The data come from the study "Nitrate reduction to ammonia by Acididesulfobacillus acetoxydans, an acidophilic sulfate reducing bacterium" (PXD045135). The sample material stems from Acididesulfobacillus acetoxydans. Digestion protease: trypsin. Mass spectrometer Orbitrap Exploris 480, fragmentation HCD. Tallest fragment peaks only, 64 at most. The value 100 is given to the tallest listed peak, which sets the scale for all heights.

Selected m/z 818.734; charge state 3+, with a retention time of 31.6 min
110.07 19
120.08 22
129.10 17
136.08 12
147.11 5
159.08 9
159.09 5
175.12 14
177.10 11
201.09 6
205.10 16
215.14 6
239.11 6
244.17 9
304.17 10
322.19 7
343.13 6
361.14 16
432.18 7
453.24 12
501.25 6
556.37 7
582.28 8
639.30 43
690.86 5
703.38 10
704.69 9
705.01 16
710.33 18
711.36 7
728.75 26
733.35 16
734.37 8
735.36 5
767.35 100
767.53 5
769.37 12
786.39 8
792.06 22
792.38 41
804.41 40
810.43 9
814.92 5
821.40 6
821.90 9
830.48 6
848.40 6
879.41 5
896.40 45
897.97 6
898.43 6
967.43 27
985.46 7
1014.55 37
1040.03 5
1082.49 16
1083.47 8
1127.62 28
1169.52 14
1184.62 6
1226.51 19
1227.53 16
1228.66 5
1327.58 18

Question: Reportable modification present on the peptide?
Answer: No, none.

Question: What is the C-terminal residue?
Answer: Arginine (R).

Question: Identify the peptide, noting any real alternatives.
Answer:
- GFVYVHTPIITGSDAEGAGEMFR, probability 0.99

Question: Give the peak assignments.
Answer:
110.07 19 immonium H
120.08 22 immonium F
129.10 17 none
136.08 12 immonium Y
147.11 5 none
159.08 9 internal TG
159.09 5 none
175.12 14 y1
177.10 11 a2
201.09 6 internal AE
205.10 16 b2
215.14 6 internal IT
239.11 6 internal HT
244.17 9 none
304.17 10 b3
322.19 7 y2
343.13 6 none
361.14 16 internal TGSD
432.18 7 none
453.24 12 y3
501.25 6 internal YVHT
556.37 7 none
582.28 8 y4
639.30 43 y5
690.86 5 none
703.38 10 none
704.69 9 none
705.01 16 none
710.33 18 y6
711.36 7 none
728.75 26 none
733.35 16 none
734.37 8 none
735.36 5 none
767.35 100 y7
767.53 5 none
769.37 12 none
786.39 8 b7-H2O
792.06 22 none
792.38 41 none
804.41 40 b7
810.43 9 none
814.92 5 none
821.40 6 none
821.90 9 none
830.48 6 none
848.40 6 none
879.41 5 none
896.40 45 y8
897.97 6 none
898.43 6 none
967.43 27 y9
985.46 7 y19-H2O++
1014.55 37 b9
1040.03 5 none
1082.49 16 none
1083.47 8 none
1127.62 28 b10
1169.52 14 y11
1184.62 6 none
1226.51 19 y12
1227.53 16 none
1228.66 5 b11
1327.58 18 y13